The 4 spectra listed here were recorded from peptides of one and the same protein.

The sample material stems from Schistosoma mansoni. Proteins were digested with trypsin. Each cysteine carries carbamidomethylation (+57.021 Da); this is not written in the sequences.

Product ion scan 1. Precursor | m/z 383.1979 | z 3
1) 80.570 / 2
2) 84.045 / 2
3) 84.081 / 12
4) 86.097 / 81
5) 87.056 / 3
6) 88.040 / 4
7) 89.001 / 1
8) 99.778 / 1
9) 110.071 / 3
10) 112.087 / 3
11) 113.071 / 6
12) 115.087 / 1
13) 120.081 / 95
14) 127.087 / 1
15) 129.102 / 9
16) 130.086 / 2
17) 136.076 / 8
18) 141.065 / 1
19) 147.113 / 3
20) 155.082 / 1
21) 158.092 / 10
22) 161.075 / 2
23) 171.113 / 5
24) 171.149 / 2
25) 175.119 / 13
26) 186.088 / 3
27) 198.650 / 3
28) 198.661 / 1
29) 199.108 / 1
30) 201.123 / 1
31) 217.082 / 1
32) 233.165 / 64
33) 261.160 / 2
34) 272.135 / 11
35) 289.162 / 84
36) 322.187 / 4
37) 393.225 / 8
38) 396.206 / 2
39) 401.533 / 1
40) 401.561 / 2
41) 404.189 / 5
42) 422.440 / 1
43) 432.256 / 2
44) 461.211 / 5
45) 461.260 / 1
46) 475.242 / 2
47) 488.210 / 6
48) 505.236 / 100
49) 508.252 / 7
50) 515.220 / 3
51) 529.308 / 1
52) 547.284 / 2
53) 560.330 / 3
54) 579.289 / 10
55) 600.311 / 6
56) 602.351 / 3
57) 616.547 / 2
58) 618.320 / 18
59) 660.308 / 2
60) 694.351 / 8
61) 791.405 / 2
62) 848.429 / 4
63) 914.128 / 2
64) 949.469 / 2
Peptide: TPTGPFDREK, 0.99
Fragment ions: imm E-H2O = 84.045; imm K-NH3 = 84.081; imm D = 88.040; imm R-NH3 = 112.087; imm F = 120.081; y1-H2O = 129.102; y1-NH3 = 130.086; y1 = 147.113; a2 = 171.113; b2 = 199.108; y6²⁺ = 396.206; y3 = 432.256; y8²⁺ = 475.242; y4 = 547.284; y5 = 694.351; y6 = 791.405; y7 = 848.429; y8 = 949.469

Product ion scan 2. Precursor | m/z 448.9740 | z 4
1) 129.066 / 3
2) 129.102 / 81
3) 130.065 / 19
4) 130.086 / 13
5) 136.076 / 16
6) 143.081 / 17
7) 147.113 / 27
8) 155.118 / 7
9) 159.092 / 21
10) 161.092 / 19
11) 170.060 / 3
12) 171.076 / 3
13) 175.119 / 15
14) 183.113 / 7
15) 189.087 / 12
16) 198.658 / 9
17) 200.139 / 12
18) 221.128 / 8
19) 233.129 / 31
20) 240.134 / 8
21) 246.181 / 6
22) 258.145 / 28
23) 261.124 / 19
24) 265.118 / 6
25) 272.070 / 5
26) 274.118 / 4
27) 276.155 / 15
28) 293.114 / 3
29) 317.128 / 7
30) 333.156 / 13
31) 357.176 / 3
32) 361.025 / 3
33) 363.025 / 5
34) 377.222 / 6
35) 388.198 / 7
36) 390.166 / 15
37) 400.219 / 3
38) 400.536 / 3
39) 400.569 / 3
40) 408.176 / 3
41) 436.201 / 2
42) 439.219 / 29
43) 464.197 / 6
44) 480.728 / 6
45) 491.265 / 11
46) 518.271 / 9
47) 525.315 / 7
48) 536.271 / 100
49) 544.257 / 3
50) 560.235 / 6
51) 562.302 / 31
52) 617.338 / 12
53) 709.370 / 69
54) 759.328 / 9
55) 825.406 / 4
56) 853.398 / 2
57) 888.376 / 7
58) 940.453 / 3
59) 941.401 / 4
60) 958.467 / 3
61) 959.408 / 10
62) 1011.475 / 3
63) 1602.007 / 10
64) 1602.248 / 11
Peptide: AKAEKDWEEAVPYEK, 0.99
Fragment ions: y1-H2O = 129.102; y1-NH3 = 130.086; imm Y = 136.076; y1 = 147.113; imm W = 159.092; b2-NH3 = 183.113; b2 = 200.139; y2-H2O = 258.145; y2 = 276.155; internal PYE = 390.166; b4 = 400.219; y3 = 439.219; y4 = 536.271; b9²⁺ = 544.257; b8-H2O = 940.453; b8 = 958.467

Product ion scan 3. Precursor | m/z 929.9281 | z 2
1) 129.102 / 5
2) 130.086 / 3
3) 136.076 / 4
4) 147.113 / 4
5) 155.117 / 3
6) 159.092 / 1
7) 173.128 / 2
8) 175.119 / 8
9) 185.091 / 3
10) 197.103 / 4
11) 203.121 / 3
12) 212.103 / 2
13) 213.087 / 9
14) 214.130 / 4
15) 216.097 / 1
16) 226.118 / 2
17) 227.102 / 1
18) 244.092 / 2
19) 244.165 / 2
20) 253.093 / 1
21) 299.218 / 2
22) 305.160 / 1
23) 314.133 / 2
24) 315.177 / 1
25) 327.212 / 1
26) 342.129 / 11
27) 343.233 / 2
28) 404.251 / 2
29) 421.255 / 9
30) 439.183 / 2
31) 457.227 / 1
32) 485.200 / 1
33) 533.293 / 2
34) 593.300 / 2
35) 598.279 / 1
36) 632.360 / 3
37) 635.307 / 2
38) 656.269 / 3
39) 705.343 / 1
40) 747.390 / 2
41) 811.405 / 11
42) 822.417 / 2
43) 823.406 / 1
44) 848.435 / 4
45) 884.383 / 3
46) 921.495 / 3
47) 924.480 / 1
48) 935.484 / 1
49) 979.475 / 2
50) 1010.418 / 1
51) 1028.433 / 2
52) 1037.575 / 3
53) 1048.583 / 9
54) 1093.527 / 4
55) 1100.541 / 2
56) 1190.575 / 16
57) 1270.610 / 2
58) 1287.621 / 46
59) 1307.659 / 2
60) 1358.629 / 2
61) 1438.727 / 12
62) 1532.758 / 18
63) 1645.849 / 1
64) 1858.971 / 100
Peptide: VMPDEPPNMTDVEGSIK, 0.99
Fragment ions: y1-H2O = 129.102; y1-NH3 = 130.086; y1 = 147.113; a2 = 203.121; internal PDE = 342.129; y4 = 404.251; internal PDEP = 439.183; y5 = 533.293; y6 = 632.360; y12-H2O²⁺ = 635.307; internal PPNMTD = 656.269; y7 = 747.390; y8 = 848.435; y9 = 979.475; y10 = 1093.527; y11 = 1190.575; y12-NH3 = 1270.610; y12 = 1287.621
Looks chimeric with: GRIPQGSDLLTQGDVFR [z=2] - y1 = 175.119; b2 = 214.130; b3 = 327.212; y3 = 421.255; y5 = 593.300; b8 = 811.405; b10 = 1037.575; y9 = 1048.583; y12 = 1307.659; b14 = 1438.727; y15 = 1645.849

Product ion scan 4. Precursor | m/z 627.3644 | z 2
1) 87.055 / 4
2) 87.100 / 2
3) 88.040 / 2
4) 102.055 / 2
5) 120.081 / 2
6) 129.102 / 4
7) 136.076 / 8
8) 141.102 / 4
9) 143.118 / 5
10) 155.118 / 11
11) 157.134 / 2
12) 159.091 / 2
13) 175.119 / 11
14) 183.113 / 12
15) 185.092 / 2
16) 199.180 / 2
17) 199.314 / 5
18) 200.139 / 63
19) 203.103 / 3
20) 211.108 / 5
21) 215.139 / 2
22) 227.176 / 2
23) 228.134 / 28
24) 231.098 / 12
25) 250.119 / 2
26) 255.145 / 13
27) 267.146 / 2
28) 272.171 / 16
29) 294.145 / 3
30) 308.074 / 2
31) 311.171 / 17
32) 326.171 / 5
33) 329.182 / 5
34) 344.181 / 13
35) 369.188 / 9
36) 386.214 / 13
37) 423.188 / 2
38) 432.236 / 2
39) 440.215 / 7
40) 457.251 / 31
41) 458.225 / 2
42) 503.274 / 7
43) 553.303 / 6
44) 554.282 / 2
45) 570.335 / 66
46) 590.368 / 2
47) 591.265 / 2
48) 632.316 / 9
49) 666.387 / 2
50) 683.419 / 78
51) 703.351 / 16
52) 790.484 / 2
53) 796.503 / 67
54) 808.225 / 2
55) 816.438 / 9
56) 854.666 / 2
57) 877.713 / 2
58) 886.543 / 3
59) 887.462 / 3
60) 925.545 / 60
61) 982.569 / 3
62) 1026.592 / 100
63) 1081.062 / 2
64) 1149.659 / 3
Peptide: NLTELILANPR, 0.99
Fragment ions: a1 = 87.055; imm E = 102.055; y1 = 175.119; internal LI-CO = 199.180; a2 = 200.139; internal TE-CO = 203.103; b2-NH3 = 211.108; internal LT = 215.139; internal LI = 227.176; b2 = 228.134; internal TE = 231.098; y2-NH3 = 255.145; y2 = 272.171; b3-H2O = 311.171; internal LTE-H2O = 326.171; b3 = 329.182; internal LTE = 344.181; y3-NH3 = 369.188; y3 = 386.214; b4-H2O = 440.215; y4 = 457.251; b4 = 458.225; b5-H2O = 553.303; b5-NH3 = 554.282; y5 = 570.335; b6-H2O = 666.387; y6 = 683.419; y7 = 796.503; y8 = 925.545; y9 = 1026.592
Looks chimeric with: AVCM(ox)LSNTTAIAEAWAR [z=3] - y3 = 432.236; y4 = 503.274; b5 = 591.265; y5 = 632.316; y6 = 703.351; y7 = 816.438

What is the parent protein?
Putative tropomodulin (G4VJX4).

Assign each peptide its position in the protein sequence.
TPTGPFDREK (58-67), AKAEKDWEEAVPYEK (76-90), VMPDEPPNMTDVEGSIK (179-195), NLTELILANPR (310-320).

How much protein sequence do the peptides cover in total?
Coverage: 53 of 357 residues, 15%.